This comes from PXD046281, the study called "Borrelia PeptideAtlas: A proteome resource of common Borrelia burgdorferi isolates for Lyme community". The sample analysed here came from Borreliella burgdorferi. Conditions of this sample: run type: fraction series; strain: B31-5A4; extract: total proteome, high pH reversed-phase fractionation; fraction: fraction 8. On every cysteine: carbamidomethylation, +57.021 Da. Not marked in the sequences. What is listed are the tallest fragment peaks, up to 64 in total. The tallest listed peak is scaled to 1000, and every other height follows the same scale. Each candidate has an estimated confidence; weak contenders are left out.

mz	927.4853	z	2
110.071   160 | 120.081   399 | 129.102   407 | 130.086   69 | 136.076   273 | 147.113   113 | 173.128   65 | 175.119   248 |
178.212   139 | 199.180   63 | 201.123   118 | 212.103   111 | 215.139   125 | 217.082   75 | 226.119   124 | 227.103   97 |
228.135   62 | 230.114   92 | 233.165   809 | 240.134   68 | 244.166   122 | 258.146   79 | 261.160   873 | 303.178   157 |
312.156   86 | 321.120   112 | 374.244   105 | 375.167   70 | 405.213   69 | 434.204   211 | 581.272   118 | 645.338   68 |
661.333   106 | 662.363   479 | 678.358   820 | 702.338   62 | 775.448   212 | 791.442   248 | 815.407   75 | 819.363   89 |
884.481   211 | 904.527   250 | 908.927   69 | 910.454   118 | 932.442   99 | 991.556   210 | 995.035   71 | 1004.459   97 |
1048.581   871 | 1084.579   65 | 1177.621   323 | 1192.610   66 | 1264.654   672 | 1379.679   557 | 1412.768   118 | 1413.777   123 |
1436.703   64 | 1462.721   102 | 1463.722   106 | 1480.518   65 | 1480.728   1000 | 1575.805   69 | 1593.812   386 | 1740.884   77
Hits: unidentified
Observed mass: 1852.956 Da